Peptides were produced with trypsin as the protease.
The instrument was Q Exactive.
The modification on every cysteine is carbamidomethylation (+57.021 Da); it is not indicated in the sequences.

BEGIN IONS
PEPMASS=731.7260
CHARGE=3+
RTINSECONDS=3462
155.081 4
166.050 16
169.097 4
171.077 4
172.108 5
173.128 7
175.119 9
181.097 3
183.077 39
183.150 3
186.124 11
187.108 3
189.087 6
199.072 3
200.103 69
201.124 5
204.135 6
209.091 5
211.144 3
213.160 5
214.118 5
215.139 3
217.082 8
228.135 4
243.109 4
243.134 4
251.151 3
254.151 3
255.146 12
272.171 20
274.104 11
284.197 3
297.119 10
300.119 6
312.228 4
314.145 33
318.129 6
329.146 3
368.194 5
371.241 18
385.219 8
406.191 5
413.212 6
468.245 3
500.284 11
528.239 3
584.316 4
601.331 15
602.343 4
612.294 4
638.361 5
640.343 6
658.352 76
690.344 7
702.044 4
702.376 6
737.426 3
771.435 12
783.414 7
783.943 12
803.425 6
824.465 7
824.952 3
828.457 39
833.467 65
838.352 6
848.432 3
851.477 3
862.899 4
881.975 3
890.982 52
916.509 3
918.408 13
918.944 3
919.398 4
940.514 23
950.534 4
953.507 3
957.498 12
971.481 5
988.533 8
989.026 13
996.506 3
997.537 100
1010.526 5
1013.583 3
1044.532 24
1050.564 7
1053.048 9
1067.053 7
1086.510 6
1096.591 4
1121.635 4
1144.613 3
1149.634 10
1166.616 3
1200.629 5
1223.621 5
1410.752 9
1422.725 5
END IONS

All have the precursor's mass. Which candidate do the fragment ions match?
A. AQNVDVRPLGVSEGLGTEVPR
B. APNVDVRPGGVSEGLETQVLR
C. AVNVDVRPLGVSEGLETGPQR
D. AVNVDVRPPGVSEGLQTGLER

Candidate A. Ion matches (b and y): 25 for A, 2 for B, 2 for C and 2 for D.

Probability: 99%
Peak annotations:
169.097 VS-H2O internal
172.108 a2
175.119 y1
183.077 b2-NH3
183.150 PL-CO internal
186.124 y3 2+
187.108 VS internal
189.087 SE-CO internal
199.072 SE-H2O internal
200.103 b2
211.144 PL internal
214.118 NV internal
217.082 SE internal
228.135 GLG internal
243.109 QN internal
255.146 y2-NH3
272.171 y2
274.104 SEG internal
297.119 b3-NH3
314.145 b3
329.146 NVD internal
371.241 y3
385.219 a4
413.212 b4
500.284 y4
528.239 b5
601.331 y5
640.343 y6-H2O
658.352 y6
771.435 y7
783.414 b7
824.465 y16-H2O 2+
824.952 y16-NH3 2+
828.457 y8
833.467 y16 2+
881.975 y17-H2O 2+
890.982 y17 2+
940.514 y18 2+
957.498 y9
988.533 y19-H2O 2+
989.026 y19-NH3 2+
997.537 y19 2+
1044.532 y10
1050.564 b10
1053.048 y20-NH3 2+
1121.635 a11
1149.634 b11
1200.629 y12
1410.752 y14
1422.725 b14